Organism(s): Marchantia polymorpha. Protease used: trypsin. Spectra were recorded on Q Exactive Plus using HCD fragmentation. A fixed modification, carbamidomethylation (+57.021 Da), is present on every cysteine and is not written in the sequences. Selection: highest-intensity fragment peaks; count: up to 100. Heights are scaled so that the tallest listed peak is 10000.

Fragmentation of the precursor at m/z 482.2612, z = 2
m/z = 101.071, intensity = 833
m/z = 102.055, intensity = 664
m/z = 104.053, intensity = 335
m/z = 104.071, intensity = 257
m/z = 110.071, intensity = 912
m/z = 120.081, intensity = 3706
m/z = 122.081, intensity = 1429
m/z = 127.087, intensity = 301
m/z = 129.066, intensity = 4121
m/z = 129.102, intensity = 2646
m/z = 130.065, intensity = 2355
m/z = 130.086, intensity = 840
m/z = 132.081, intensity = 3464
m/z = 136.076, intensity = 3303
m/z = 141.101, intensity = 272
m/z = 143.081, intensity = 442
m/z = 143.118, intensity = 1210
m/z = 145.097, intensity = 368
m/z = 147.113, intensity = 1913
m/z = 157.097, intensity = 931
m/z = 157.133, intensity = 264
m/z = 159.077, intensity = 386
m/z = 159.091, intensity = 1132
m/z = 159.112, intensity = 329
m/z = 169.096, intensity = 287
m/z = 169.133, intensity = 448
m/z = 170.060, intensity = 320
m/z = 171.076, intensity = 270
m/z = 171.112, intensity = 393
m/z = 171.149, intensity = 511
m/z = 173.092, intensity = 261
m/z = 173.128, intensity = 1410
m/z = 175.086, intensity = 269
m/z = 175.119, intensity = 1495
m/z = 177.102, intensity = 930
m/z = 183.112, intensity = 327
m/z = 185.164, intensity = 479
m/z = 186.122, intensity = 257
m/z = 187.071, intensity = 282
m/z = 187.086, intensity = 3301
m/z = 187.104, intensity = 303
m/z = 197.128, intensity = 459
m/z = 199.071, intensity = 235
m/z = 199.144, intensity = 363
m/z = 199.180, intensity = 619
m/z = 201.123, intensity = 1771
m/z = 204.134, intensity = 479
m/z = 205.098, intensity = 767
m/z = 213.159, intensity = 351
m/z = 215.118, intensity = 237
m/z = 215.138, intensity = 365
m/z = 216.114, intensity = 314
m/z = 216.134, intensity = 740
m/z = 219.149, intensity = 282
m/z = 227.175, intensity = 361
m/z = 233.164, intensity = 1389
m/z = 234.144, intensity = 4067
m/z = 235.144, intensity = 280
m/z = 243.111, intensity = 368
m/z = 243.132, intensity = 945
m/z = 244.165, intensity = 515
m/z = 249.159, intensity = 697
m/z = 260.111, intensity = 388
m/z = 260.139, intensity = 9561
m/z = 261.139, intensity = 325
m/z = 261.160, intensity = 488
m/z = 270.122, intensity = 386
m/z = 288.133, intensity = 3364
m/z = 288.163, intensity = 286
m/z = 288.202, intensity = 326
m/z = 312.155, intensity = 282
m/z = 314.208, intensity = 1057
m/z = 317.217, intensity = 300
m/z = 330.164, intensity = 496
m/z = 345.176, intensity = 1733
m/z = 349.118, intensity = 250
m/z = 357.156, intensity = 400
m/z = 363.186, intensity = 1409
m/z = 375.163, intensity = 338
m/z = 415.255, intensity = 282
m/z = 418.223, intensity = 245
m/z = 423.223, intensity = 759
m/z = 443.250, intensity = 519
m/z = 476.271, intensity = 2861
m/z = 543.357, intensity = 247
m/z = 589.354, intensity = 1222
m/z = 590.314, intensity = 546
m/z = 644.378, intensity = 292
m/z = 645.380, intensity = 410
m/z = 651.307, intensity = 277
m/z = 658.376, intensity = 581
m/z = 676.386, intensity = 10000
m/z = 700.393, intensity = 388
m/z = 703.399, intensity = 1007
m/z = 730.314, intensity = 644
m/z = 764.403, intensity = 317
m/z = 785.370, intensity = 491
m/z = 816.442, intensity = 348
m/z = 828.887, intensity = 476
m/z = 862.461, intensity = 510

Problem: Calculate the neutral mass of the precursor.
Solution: A neutral mass of 962.508 Da follows from (m/z − 1.00728) × 2.

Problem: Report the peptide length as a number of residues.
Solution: Peptide length = 8 residues.

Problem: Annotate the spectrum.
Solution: [(147.113, "y1"), (234.144, "y2"), (363.186, "y3"), (476.271, "y4"), (589.354, "y5"), (676.386, "y6"), (862.461, "y7"), (288.133, "b2"), (375.163, "b3"), (129.102, "y1-H2O"), (130.086, "y1-NH3"), (216.134, "y2-H2O"), (345.176, "y3-H2O"), (658.376, "y6-H2O"), (423.223, "y7-NH3^2"), (270.122, "b2-H2O"), (357.156, "b3-H2O"), (260.139, "a2"), (173.128, "SI-CO internal"), (183.112, "SI-H2O internal"), (199.180, "IL-CO internal"), (201.123, "SI internal"), (215.138, "LE-CO internal"), (227.175, "IL internal"), (243.132, "LE internal"), (312.155, "LES-H2O internal"), (314.208, "SIL internal"), (330.164, "LES internal"), (443.250, "SILE internal"), (102.055, "Imm-E"), (159.091, "Imm-W")]

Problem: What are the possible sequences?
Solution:
* TWSILESK [99%]

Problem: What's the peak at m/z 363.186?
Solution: That's y3 at m/z 363.186, in other words the last 3 residues (ESK), charge 1+.

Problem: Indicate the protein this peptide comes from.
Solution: Nitrile-specifier protein 5 (AXG93_3096s1060, A0A176W8R0), residues 108 to 115; the same sequence is also encoded elsewhere (other genes: 1).

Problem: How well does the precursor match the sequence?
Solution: By calculation the m/z is 482.2609, which means an error of +0.6 ppm.

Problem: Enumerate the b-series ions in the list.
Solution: b2 and b3.